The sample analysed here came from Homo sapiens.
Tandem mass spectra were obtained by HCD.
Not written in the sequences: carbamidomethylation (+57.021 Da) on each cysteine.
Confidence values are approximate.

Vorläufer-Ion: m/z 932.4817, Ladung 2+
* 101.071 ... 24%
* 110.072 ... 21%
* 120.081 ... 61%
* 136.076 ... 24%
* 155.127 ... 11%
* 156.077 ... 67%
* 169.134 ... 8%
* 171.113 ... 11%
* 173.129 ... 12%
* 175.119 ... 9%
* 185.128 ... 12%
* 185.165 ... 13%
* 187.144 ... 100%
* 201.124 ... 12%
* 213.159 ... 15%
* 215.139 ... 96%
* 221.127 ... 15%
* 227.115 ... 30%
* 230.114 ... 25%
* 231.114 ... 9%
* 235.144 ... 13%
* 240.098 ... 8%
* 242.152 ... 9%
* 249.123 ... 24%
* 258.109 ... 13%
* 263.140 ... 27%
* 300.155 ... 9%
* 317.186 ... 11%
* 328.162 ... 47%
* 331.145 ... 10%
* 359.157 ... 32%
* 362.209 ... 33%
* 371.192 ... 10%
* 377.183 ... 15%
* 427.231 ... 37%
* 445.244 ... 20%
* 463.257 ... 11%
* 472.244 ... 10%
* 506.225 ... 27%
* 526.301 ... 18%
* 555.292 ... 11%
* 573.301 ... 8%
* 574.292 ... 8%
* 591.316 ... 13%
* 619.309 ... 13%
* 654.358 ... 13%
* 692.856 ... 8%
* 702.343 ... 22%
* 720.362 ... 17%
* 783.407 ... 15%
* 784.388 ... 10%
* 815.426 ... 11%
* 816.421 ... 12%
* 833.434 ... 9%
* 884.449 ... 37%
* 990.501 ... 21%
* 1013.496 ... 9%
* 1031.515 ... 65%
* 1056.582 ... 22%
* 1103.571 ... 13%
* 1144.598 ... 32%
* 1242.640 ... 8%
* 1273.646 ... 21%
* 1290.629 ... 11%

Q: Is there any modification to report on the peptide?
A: The answer is no.

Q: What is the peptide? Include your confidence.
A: TIFTQEIFTEQVVTAH - 0.99

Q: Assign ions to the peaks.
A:
ion	m/z
a2	187.144
b2	215.139
y1	156.077
y9	1031.515
imm F	120.081
y3	328.162
y8	884.449
y4	427.231
b3	362.209
internal-TQE	359.157
y10	1144.598
y2	227.115
internal-FTQE	506.225
internal-TQ	230.114
imm Q	101.071
internal-FT	249.123
b6-H2O	702.343
y11	1273.646
imm H	110.072
b4-H2O	445.244
y5	526.301
b6	720.362
internal-FTQ	377.183
y7	783.407
internal-FT-CO	221.127
internal-QE	258.109
y6	654.358
b5	591.316
internal-VT	201.124
internal-VT-CO	173.129
b7-NH3	816.421
b7-H2O	815.426
b4	463.257
internal-TQEI	472.244
internal-QEI	371.192
internal-FT-H2O	231.114
b5-NH3	574.292
b5-H2O	573.301
internal-QE-H2O	240.098

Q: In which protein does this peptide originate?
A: Integrator complex subunit 2 (INTS2, Q9H0H0), residues 519 to 534.